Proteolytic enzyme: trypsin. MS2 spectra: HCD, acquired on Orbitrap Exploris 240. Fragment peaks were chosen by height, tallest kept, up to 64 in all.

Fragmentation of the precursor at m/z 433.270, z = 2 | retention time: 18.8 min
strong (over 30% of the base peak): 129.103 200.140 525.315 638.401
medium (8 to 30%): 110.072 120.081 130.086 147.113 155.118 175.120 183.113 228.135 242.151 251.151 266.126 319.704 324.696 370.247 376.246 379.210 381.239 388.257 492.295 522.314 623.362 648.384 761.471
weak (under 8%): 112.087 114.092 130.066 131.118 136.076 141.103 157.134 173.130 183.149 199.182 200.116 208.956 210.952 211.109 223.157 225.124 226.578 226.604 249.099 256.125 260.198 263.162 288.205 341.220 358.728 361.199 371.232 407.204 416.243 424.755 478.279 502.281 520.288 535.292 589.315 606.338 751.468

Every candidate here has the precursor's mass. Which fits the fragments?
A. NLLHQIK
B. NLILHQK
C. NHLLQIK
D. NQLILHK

A; NLLHQIK. In terms of matched b and y ions, the counts are 12 for A, 9 for B, 7 for C and 3 for D.

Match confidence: secure, 99%
Assigned peaks: 147.113 [y1]; 260.198 [y2]; 388.257 [y3]; 525.315 [y4]; 263.162 [y4++]; 638.401 [y5]; 319.704 [y5++]; 376.246 [y6++]; 228.135 [b2]; 341.220 [b3]; 478.279 [b4]; 606.338 [b5]; 129.103 [y1-H2O]; 130.086 [y1-NH3]; 370.247 [y3-H2O]; 371.232 [y3-NH3]; 211.109 [b2-NH3]; 589.315 [b5-NH3]; 200.140 [a2]; 424.755 [precursor-NH3++]; 223.157 [internal-LH-CO]; 242.151 [internal-QI]; 251.151 [internal-LH]; 266.126 [internal-HQ]; 379.210 [internal-LHQ]; 492.295 [internal-LLHQ]; 110.072 [imm H]